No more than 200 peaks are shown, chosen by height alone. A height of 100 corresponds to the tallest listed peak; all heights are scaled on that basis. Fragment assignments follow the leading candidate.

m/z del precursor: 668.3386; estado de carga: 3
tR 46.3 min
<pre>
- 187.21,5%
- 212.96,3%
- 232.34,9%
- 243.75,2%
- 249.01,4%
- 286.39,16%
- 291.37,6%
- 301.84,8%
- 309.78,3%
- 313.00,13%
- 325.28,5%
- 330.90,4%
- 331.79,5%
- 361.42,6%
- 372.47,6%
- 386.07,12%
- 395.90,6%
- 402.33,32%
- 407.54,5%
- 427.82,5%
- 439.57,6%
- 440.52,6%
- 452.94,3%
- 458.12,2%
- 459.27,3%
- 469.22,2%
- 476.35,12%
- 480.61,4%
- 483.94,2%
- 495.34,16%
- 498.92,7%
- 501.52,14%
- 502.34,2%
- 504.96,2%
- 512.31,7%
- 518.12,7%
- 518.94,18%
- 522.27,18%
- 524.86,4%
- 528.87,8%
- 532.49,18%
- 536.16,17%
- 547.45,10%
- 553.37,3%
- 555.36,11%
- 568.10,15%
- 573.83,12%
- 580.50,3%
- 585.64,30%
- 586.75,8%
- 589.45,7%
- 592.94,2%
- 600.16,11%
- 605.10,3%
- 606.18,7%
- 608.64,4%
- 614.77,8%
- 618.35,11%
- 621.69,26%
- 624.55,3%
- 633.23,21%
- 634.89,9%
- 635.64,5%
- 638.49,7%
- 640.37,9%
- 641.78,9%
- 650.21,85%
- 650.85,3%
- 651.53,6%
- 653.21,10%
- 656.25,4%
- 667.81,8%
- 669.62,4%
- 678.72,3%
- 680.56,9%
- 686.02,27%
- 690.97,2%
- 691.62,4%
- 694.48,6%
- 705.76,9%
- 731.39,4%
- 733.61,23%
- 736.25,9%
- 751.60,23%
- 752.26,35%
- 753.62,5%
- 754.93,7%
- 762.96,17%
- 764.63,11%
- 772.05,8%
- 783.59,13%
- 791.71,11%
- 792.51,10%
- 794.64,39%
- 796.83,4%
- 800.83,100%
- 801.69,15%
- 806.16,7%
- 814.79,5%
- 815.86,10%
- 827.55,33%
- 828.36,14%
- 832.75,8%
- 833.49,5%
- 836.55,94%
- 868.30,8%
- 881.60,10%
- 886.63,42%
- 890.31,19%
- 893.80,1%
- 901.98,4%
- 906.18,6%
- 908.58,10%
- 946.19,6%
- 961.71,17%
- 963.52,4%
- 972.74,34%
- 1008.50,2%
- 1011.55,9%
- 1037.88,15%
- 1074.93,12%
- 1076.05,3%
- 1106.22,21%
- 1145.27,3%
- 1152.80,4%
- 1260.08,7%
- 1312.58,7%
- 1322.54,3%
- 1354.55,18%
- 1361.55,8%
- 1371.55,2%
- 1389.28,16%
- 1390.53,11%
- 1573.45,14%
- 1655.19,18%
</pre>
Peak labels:
y2 232.34
y4 402.33
y5 501.52
y12²⁺ 635.64
y14²⁺ 764.63
b5 476.35
b6 605.10
b8 833.49
b14²⁺ 752.26
b16²⁺ 836.55
b17²⁺ 886.63
b13-H2O 1371.55
y5+i 502.34
Match: TSTDAEEVLENAELVAVGR
Est. probability: 0.90
Other candidates: none close
Formula: C83H139N23O34 | Theoretical neutral mass: 2001.9855 Da | Precursor mass error: +4.2 ppm | Share of listed intensity explained: 17% | Backbone bonds with an ion: 8 of 18 | Taxon: Trichococcus patagoniensis | Measured neutral mass: 2001.994 Da | Order not shown by the fragments: T1-A5, L9-L14, G18-R19

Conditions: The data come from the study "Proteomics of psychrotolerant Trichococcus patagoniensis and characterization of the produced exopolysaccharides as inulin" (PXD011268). Biological source: Trichococcus patagoniensis. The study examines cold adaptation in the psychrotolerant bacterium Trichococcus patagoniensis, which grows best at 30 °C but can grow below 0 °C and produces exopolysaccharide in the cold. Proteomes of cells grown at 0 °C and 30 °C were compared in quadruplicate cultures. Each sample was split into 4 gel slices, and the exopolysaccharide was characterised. Sample details: strain: DSM 18806T; material: cells; treatment: growth at 0 °C; extract: French press lysate, in-gel tryptic digest; fraction: gel slice c. Digestion protease: trypsin. Fragmentation was carried out by CID, with LTQ Orbitrap as the instrument. Fragment m/z values are accurate only to about 0.5.